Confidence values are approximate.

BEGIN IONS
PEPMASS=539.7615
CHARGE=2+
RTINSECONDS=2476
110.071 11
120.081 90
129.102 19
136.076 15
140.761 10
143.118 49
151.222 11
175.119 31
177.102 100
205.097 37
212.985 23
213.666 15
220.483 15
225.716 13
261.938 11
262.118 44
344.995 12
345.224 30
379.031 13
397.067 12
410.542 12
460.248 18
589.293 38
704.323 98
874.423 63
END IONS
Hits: {"GFGIDEDVAR": 0.99}
PTMs: none
Formula: C46H71N13O17
Precursor error: -0.6 ppm
Intensity explained: 69%
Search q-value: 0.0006
Protein match: Aerobic glycerol-3-phosphate dehydrogenase (glpD, Q99UH2)
Neutral mass: 1077.508 Da
Residues the ladder does not order: G1-F2, V8-A9
Marked peaks: 177.102 a2 | 704.323 y6 | 120.081 imm(F) | 874.423 y8 | 262.118 b3 | 589.293 y5 | 205.097 b2 | 175.119 y1 | 345.224 y3 | 460.248 y4

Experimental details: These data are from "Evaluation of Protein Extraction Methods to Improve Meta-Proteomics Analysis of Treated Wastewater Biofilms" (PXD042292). Protein cleavage by trypsin. Run on Q Exactive HF.